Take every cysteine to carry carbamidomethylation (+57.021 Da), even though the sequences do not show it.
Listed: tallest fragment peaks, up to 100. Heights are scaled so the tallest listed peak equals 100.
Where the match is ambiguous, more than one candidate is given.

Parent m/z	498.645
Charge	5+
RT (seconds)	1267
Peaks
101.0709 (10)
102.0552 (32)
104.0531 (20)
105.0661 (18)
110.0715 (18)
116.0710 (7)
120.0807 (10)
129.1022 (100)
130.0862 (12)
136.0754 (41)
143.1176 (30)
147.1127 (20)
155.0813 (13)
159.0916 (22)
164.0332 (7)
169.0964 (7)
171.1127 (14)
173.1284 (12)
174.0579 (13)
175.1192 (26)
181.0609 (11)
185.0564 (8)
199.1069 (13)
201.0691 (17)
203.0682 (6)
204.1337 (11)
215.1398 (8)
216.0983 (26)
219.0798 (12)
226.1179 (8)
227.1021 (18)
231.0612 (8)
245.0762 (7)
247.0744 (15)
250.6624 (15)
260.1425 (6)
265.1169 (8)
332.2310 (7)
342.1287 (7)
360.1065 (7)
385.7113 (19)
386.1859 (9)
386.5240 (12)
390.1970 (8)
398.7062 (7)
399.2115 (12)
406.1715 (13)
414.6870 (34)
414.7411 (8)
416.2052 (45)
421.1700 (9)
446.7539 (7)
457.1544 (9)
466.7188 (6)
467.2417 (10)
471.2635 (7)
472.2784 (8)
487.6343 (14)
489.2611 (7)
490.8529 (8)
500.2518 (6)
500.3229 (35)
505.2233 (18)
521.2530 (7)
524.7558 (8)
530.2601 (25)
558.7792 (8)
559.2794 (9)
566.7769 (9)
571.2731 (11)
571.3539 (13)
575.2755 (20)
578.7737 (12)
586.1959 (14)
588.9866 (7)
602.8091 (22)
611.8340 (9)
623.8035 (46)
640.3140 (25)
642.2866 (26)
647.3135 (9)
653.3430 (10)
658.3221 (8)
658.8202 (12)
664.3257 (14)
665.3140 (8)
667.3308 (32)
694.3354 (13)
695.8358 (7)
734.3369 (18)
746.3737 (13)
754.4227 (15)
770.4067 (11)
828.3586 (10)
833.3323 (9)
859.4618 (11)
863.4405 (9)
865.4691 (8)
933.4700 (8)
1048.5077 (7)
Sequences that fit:
1) KMKLPEHPEGGEPEDDEAPAKGK (confidence 0.90)
Modified residues: none | Chemical formula: C106H169N29O38S | Explained intensity: 31% | Backbone bonds with an ion: 9 of 22 | Species: Homo sapiens | Stretches of unproven order: K1-M2, L4-G11, P13-E17, P19-A20
Ion assignments: immonium E = 102.06 | immonium M = 104.05 | immonium H = 110.07 | y1-H2O = 129.10 | b3+++ = 130.09 | y1 = 147.11 | y2 = 204.13 | y5++ = 250.66 | b2 = 260.14 | y3 = 332.23 | internal PED = 342.13 | y11+++ = 386.19 | y11+++ isotope = 386.52 | y8-H2O++ = 399.21 | internal PEDD = 457.15 | y5 = 500.32 | y10-H2O++ = 521.25 | y6 = 571.35 | y11++ = 578.77 | internal PEDDE = 586.20 | b11++ = 602.81 | b12-H2O++ = 658.32 | b12-NH3++ = 658.82 | b12++ = 667.33

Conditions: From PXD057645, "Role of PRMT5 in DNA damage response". The sample was sourced from Homo sapiens. Protease for the digest: trypsin. The mass spectrometer used was Orbitrap Exploris 240, with HCD as the fragmentation method.